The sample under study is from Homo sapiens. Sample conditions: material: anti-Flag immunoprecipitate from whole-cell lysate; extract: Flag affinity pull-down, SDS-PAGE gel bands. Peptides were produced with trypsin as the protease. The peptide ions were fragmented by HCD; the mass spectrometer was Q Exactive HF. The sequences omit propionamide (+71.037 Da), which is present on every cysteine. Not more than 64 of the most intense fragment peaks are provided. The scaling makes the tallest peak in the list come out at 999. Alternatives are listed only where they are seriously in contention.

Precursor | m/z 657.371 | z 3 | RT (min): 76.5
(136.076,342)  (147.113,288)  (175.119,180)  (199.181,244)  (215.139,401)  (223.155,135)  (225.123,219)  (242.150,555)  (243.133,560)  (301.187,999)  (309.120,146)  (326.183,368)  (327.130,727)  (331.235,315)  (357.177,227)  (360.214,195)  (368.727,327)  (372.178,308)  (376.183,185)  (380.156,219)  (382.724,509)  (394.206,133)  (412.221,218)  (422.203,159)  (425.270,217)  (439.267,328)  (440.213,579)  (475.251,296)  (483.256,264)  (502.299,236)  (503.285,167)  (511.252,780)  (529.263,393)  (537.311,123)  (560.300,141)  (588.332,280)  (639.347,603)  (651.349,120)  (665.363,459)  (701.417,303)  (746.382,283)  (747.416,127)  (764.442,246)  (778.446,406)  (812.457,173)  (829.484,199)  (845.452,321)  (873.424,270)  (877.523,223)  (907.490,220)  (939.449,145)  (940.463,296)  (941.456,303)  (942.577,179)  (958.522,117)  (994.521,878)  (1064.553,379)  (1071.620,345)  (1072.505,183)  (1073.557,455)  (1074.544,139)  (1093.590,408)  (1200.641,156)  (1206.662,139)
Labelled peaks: y1+ = 147.11, y4+ = 502.30, y5+ = 665.36, y6+ = 778.45, y7+ = 907.49, y8+ = 994.52, y9+ = 1093.59, y10+ = 1206.66, b5+ = 537.31, b6++ = 326.18, b7+ = 764.44, b7++ = 382.72, b8+ = 877.52, b8++ = 439.27, b7-NH3+ = 747.42, immonium Y = 136.08
Leading candidate: KTLGHNLLVSELYNQLK
Posterior probability: 0.99
Next best: none
Modifications: none
Elemental formula: C89H148N24O26
Share of listed intensity explained: 27%
Cleavages seen: 10 of 16
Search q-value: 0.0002
Protein's organism: Homo sapiens
Observed mass: 1969.091 Da